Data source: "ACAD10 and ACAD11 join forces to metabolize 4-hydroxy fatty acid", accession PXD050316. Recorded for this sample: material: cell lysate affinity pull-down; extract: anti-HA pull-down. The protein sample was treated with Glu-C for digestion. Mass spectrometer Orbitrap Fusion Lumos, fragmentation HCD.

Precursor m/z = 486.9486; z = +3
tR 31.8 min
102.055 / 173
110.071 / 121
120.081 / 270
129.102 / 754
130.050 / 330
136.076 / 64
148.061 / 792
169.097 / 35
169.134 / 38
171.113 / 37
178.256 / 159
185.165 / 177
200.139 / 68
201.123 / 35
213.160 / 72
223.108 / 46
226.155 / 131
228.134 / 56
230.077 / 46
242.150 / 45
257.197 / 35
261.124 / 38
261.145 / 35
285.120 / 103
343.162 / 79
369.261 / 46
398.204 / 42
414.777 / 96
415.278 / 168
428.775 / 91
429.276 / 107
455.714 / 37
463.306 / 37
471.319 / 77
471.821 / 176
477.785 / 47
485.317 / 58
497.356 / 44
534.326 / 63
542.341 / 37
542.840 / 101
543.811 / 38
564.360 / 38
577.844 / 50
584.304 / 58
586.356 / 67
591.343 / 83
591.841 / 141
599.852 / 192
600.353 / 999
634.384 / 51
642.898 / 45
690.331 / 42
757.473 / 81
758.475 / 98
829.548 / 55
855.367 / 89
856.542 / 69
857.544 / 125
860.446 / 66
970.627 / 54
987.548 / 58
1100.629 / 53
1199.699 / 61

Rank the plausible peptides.
LVRKPYVLNDLE
Probability correct: 99%

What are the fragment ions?
E immonium = 102.055; y1-H2O = 130.050; Y immonium = 136.076; y1 = 148.061; a2 = 185.165; b2 = 213.160; y2 = 261.145; int. LND = 343.162; b3 = 369.261; b7++ = 428.775; b8++ = 485.317; b4 = 497.356; b9++ = 542.341; b10-NH3++ = 591.343; b10++ = 599.852; b6 = 757.473; b7 = 856.542

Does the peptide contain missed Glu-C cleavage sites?
Zero.

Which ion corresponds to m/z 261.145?
m/z: 261.145 | Ion: y2 | Description: the last 2 residues (LE), charge 1+

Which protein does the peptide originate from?
Nucleolar protein 16 (NOP16, Q9Y3C1), residues 87 to 98.